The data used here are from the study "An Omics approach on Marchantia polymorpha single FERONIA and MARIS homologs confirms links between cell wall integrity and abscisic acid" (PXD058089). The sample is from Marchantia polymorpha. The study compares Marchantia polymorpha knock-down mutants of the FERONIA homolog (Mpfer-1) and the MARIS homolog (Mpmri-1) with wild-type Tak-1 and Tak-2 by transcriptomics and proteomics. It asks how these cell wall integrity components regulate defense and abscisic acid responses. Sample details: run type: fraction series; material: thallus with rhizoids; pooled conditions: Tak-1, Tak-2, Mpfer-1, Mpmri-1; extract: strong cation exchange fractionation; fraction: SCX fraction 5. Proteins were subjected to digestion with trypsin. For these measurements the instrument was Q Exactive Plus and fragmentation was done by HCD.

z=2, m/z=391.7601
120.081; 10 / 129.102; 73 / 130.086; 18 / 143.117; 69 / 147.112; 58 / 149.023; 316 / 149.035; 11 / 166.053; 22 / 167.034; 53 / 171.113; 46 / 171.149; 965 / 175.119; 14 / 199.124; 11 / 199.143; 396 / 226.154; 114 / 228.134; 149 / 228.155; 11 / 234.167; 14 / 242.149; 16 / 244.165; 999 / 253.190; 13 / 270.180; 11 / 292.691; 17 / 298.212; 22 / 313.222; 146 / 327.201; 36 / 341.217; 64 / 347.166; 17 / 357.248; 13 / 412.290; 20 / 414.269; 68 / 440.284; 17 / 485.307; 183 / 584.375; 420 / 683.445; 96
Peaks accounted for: y1 +K at 147.112, y2 +P at 244.165, y3 +I at 357.248, y4 +G at 414.269, y5 +A at 485.307, y6 +V at 584.375, y6++ at 292.691, y7 +V at 683.445, b2 +VV at 199.143, b3 +V at 298.212, y1-H2O at 129.102, y1-NH3 at 130.086, y2-H2O at 226.154, y4-NH3++ at 199.124, a2 at 171.149, VA-CO internal at 143.117, VA internal at 171.113, VAG internal at 228.134, AGI internal at 242.149, VVA internal at 270.180, VVAG internal at 327.201, VAGI internal at 341.217
Ranked matches:
- VVVAGIPK: 0.99
Modified residues: none
Molecular formula: C37H67N9O9
Protein: ATP-dependent 6-phosphofructokinase (PFK, A0A176W1R0)
Residues: 301-308
Protein's organism: Marchantia polymorpha
Measured neutral mass: 781.506 Da
Order not shown by the fragments: none